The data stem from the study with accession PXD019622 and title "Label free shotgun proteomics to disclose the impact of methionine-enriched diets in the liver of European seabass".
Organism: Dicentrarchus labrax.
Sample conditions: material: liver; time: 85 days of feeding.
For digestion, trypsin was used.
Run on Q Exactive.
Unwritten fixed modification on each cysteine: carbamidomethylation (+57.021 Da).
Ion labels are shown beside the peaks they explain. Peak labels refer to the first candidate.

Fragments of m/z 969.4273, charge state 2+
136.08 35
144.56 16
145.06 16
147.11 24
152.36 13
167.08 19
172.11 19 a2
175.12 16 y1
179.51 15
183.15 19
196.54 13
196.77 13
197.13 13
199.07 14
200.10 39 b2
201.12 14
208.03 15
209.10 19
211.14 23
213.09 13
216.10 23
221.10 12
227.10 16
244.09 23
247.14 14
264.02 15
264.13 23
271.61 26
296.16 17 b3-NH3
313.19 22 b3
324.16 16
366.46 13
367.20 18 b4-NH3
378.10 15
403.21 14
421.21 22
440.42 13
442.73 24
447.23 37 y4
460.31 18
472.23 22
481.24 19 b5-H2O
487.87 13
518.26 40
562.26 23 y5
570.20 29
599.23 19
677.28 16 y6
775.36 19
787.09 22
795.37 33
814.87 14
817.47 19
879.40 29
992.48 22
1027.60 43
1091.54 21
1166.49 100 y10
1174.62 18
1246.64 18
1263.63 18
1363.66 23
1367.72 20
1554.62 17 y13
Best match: QAIADSWPMNFDDSNAR
Confidence: 0.99
Modified residues: none
Monoisotopic mass: 1936.8374 Da
Mass error: +1.4 ppm
Bonds covered: 8 of 16
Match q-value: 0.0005
Protein match: L-threonine 3-dehydrogenase, mitochondrial (tdh, A0A8P4K1G0)
Position in protein: 326-342